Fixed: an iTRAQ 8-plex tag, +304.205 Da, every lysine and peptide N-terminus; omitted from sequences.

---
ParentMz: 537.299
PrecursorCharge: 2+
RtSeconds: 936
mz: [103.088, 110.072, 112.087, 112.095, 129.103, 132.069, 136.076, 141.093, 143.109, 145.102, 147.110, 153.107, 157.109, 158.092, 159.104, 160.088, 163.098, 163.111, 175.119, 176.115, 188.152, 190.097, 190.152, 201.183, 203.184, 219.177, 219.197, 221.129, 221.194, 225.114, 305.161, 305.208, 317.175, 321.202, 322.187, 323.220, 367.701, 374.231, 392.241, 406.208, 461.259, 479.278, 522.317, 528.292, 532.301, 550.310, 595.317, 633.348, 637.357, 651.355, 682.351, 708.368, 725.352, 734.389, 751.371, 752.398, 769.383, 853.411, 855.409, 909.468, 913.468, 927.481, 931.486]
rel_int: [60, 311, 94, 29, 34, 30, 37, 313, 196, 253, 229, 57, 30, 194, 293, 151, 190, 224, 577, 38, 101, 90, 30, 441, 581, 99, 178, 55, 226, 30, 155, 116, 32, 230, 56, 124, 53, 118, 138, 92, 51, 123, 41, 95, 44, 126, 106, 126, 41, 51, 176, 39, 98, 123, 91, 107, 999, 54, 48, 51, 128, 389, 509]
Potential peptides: {"SSATTFR": 0.99}
Modifications: only the fixed ones | Elemental formula: C39[13C]7H76N13[15N]O15 | Theoretical neutral mass: 1072.5820 Da | Intensity explained: 26% | Cleavages seen: 6 of 6 | Residues whose order the peaks leave open: none
Fragment matches: 112.087 (R-NH3 immonium) | 157.109 (y1-H2O) | 158.092 (y1-NH3) | 175.119 (y1) | 305.161 (y2-NH3) | 305.208 (whole tag) | 322.187 (y2) | 392.241 (b1) | 406.208 (y3-NH3) | 461.259 (b2-H2O) | 479.278 (b2) | 522.317 (a3) | 528.292 (precursor-H2O^2+) | 532.301 (b3-H2O) | 550.310 (b3) | 595.317 (y5) | 633.348 (b4-H2O) | 651.355 (b4) | 682.351 (y6) | 734.389 (b5-H2O) | 752.398 (b5)

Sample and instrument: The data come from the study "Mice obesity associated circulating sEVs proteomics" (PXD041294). Recorded for this sample: organism: Mus musculus; strain: C57BL/6; material: circulating small extracellular vesicles from blood; extract: ultracentrifugation-purified small extracellular vesicles, tryptic peptides; diet: control diet and high fat diet samples mixed (iTRAQ). enzyme=trypsin. These spectra were measured on Q Exactive.